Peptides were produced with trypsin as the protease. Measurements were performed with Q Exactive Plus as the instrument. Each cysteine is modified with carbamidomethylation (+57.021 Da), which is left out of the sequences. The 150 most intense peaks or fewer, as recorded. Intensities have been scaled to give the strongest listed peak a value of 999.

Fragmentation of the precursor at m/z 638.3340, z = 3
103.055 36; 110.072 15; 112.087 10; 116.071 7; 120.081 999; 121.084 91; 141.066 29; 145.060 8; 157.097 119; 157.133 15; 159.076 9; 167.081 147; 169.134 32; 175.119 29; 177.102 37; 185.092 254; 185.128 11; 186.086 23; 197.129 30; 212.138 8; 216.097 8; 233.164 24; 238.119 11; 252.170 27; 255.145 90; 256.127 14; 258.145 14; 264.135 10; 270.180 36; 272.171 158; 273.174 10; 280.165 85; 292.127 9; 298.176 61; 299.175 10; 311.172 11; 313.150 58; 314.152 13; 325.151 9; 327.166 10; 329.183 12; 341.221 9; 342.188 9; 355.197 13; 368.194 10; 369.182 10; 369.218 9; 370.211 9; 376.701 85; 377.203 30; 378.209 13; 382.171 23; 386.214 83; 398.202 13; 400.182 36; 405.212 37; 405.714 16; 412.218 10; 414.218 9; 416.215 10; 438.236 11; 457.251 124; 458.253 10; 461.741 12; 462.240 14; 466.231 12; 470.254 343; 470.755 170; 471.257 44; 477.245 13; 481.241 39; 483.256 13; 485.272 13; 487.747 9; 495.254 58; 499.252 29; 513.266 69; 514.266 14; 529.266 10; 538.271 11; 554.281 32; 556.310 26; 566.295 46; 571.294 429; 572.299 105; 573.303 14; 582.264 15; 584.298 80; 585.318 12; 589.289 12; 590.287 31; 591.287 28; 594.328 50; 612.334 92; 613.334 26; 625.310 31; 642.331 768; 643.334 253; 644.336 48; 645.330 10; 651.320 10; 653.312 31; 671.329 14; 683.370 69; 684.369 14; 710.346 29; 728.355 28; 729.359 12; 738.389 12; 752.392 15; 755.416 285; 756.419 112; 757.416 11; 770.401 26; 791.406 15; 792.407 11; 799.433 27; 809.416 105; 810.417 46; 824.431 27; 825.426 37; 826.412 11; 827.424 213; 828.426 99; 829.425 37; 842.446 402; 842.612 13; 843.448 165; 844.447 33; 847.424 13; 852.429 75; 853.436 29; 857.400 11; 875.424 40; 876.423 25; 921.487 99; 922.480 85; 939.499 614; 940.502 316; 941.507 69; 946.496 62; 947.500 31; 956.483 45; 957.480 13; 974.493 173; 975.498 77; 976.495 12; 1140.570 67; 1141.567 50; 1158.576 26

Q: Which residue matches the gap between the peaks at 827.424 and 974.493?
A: A gap of 147.069 fits phenylalanine (F), residue mass 147.068.

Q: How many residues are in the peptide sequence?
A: Peptide length = 20 residues.

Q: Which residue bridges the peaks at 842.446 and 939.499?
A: The peaks are 97.053 apart, matching proline (P) with residue mass 97.053.

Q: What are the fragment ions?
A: 175.119 (y1), 272.171 (y2), 386.214 (y3), 457.251 (y4), 571.294 (y5), 642.331 (y6), 755.416 (y7), 842.446 (y8), 939.499 (y9), 470.254 (y9^2), 197.129 (b2), 355.197 (b4), 412.218 (b5), 499.252 (b6), 612.334 (b7), 683.370 (b8), 770.401 (b9), 827.424 (b10), 974.493 (b11), 1158.576 (b13), 255.145 (y2-NH3), 625.310 (y6-NH3), 738.389 (y7-NH3), 824.431 (y8-H2O), 825.426 (y8-NH3), 921.487 (y9-H2O), 461.741 (y9-NH3^2), 481.241 (b6-H2O), 594.328 (b7-H2O), 752.392 (b9-H2O), 809.416 (b10-H2O), 956.483 (b11-H2O), 1140.570 (b13-H2O), 169.134 (a2), 471.257 (a6), 799.433 (a10), 946.496 (a11), 141.066 (internal SA-H2O), 145.060 (internal GS), 157.097 (internal PS-CO), 157.133 (internal LA-CO), 159.076 (internal SA), 167.081 (internal PS-H2O), 185.092 (internal PS), 185.128 (internal LA), 186.086 (internal AN), 216.097 (internal SAG), 238.119 (internal PSA-H2O), 256.127 (internal PSA), 258.145 (internal GSL), 280.165 (internal PSI-H2O), 292.127 (internal SGF), 298.176 (internal PSI), 313.150 (internal PSAG), 329.183 (internal AGSL), 370.211 (internal IANA), 400.182 (internal PSAGS), 483.256 (internal PSIAN), 513.266 (internal PSAGSL), 112.087 (immonium R-NH3), 120.081 (immonium F), 121.084 (immonium F M+1), 273.174 (y2 M+1), 314.152 (internal PSAG M+1), 458.253 (y4 M+1), 462.240 (y9-NH3^2 M+1), 470.755 (y9^2 M+1), 514.266 (internal PSAGSL M+1), 572.299 (y5 M+1), 573.303 (y5 M+2), 613.334 (b7 M+1), 643.334 (y6 M+1), 644.336 (y6 M+2), 684.369 (b8 M+1), 756.419 (y7 M+1), 757.416 (y7 M+2), 810.417 (b10-H2O M+1), 828.426 (b10 M+1), 829.425 (b10 M+2), 843.448 (y8 M+1), 844.447 (y8 M+2), 940.502 (y9 M+1), 941.507 (y9 M+2), 947.500 (a11 M+1), 957.480 (b11-H2O M+1), 975.498 (b11 M+1), 976.495 (b11 M+2), 1141.567 (b13-H2O M+1)

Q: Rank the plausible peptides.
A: VPSAGSLASGFPSIANANPR [99%]

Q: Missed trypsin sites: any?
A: The peptide contains none.

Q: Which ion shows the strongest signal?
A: m/z 120.081 is identified as immonium F, representing the immonium ion of phenylalanine.

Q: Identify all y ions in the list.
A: y1, y2, y3, y4, y5, y6, y7, y8 and y9.